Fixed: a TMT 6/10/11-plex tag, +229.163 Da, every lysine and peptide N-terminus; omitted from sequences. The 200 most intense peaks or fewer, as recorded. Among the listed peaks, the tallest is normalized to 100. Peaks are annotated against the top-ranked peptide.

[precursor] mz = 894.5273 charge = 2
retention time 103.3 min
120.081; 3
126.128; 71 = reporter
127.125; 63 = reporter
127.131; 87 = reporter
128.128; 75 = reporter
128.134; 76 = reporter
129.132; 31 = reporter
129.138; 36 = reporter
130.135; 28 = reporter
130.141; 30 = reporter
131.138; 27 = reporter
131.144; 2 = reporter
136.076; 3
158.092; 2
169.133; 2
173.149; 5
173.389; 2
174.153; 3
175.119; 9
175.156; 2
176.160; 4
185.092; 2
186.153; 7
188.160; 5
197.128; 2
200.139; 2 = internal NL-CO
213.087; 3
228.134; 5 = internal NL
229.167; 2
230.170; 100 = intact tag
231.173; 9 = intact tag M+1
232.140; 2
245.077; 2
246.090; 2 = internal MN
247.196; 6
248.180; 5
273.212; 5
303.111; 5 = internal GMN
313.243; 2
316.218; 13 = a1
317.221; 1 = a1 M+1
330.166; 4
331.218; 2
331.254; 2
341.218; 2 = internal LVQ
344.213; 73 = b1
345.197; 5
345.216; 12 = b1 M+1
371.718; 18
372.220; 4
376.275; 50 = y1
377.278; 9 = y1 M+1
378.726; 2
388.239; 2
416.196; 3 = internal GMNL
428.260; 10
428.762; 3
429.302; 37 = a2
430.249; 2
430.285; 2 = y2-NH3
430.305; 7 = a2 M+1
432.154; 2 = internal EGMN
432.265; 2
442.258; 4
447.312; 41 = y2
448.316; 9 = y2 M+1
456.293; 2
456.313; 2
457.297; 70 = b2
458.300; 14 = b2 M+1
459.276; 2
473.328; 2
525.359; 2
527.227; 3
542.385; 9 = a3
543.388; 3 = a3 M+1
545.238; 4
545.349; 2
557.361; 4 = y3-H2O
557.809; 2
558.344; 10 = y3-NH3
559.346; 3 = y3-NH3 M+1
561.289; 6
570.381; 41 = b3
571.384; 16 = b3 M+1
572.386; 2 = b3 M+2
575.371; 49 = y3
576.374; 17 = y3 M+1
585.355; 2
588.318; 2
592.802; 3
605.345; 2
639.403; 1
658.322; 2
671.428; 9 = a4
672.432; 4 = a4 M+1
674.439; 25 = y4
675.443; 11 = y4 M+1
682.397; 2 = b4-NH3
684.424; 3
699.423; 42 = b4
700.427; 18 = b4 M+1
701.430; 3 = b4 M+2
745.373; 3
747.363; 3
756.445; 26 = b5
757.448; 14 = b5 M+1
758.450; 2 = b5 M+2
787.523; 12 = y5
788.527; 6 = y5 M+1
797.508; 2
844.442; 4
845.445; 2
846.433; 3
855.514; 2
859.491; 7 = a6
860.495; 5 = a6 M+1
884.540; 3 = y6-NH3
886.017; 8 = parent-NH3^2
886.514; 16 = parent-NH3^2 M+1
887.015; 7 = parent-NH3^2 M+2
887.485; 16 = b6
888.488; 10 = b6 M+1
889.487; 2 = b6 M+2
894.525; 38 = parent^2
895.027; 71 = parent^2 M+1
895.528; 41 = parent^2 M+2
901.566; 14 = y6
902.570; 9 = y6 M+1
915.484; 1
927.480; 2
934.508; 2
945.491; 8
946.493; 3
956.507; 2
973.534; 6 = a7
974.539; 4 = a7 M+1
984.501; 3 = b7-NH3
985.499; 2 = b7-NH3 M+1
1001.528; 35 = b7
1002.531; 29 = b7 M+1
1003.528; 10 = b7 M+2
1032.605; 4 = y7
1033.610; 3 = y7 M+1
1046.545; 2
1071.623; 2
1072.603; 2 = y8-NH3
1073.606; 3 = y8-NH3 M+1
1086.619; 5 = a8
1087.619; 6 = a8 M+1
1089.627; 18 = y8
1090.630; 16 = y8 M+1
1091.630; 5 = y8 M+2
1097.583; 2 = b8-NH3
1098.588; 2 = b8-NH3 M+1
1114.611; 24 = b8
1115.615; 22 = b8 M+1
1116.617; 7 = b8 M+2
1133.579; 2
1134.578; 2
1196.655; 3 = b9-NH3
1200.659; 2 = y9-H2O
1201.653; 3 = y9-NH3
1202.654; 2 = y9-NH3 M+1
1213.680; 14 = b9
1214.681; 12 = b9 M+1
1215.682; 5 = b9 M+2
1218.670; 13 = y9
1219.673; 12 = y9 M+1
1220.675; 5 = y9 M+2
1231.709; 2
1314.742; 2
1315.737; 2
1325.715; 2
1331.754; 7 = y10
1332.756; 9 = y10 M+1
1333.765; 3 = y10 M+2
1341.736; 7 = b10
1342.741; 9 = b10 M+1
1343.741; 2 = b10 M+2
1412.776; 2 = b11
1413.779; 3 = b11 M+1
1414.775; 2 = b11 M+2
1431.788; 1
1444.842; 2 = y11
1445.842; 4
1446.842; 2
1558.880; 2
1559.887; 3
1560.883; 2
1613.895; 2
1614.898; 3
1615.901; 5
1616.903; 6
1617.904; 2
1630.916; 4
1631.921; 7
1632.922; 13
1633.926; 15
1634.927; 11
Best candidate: NLLEGMNLVQAK [firm, 99%]
PTMs: only the fixed ones; Mass error: +1.1 ppm; Matched intensity: 86%; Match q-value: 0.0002; From protein: GM03767p (mRpL12, Q9VSR5); Neutral mass: 1787.040 Da

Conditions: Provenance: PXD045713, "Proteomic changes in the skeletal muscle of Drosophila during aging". This sample is of Drosophila melanogaster origin. The sample: run type: fraction series; strain: w1118; material: thorax (skeletal muscle), male; mixed conditions: age 1 week and 8 weeks; fraction: 9. The proteins had been digested by trypsin. Data were collected with HCD fragmentation on Orbitrap Fusion.